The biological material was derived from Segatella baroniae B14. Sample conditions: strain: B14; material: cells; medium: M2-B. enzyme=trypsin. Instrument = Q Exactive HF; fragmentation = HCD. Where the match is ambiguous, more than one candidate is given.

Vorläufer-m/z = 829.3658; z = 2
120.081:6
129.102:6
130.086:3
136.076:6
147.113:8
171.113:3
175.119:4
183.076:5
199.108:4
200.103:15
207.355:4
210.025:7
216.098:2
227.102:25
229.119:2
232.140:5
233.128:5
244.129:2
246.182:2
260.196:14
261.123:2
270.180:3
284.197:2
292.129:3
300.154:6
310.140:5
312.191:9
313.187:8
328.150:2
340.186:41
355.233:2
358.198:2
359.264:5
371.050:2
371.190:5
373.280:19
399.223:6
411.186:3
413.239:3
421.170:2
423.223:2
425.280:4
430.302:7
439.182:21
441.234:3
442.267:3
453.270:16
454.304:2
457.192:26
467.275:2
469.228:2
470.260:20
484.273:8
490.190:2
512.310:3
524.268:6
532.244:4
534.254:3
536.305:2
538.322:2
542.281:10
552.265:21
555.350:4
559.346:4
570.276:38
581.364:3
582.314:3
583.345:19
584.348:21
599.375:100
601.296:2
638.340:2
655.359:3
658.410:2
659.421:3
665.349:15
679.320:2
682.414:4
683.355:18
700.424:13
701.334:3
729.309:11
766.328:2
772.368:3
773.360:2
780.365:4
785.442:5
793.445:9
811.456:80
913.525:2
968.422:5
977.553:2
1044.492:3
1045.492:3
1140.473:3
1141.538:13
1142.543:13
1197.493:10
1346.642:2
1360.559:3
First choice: LSPYGGN[+0.9840]GMTFGGADGR
Match probability: 90%
Elemental formula: C70H104N20O25S
Calculated mass: 1656.7202 Da
Precursor mass error: -1.9 ppm
Intensity explained: 8%
Cleavages seen: 10 of 16
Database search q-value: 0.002
Protein's organism: Segatella baroniae
Measured neutral mass: 1656.717 Da
Annotated peaks:
y1 +R: 175.119
y2 +G: 232.140
y6: 532.244
y7 +F: 679.320
y8 +T: 780.365
y10 +GM: 968.422
y12 +GN[+0.9840]: 1140.473
y13 +G: 1197.493
y14 +Y: 1360.559
y15^2 +P: 729.309
a3: 270.180
Imm-F: 120.081
Imm-Y: 136.076